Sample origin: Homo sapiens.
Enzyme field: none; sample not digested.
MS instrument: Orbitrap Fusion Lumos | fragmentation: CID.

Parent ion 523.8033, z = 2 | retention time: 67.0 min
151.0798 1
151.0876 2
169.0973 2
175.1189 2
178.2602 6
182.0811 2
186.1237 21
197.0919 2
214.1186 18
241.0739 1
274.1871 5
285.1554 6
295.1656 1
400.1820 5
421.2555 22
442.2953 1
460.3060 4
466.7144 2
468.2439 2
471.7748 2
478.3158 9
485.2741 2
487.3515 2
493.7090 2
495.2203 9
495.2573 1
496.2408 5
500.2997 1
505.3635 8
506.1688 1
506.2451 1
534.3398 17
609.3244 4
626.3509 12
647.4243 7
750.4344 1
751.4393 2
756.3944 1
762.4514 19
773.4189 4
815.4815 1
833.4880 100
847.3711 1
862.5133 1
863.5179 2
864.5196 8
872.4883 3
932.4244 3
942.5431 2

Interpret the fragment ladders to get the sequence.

The precursor, m/z 523.8033 with charge state 2+, has neutral mass 1045.592 Da.

y series from the C-terminal end, starting value H2O + H+ (19.018):
y1 175.1189: +156.1011 = R
y2 274.1871: +99.0682 = V
y3 421.2555: +147.0684 = F
y4 534.3398: +113.0843 = L/I
y5 647.4243: +113.0845 = L/I
y6 762.4514: +115.0271 = D
y7 833.4880: +71.0366 = A
End of the y ladder to MH+: 213.11 = a gap that fits G + R, or N + V (order open)

b series, N-terminal end first, starting from the mass of a proton (1.007):
b2 214.1186: +213.1113 = a gap that fits G + R, or N + V (order open)
b3 285.1554: +71.0368 = A
b4 400.1820: +115.0266 = D
b6 626.3509: +226.1689 = maybe L/I + L/I
b7 773.4189: +147.0680 = F
b8 872.4883: +99.0694 = V
Delta mass, final b ion to full peptide (MH+ minus water): 156.10 = R

Combined: (213.1113 Da)ADLLFVR. These steps give only the mass of each gap. Read L as L or I.

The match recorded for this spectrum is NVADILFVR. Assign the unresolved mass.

- NV: calculated 213.111, observed 213.1113
The peptide's calculated mass is 1045.592 Da.

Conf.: 0.99
Annotation: {"y1": 175.1189, "y2": 274.1871, "y3": 421.2555, "y4": 534.3398, "y5": 647.4243, "y6": 762.4514, "y7": 833.4880, "b2": 214.1186, "b3": 285.1554, "b4": 400.1820, "b6": 626.3509, "b7": 773.4189, "b8": 872.4883, "y7-H2O": 815.4815, "b2-NH3": 197.0919, "b5-H2O": 495.2573, "b5-NH3": 496.2408, "b6-NH3": 609.3244, "b7-NH3": 756.3944, "a2": 186.1237}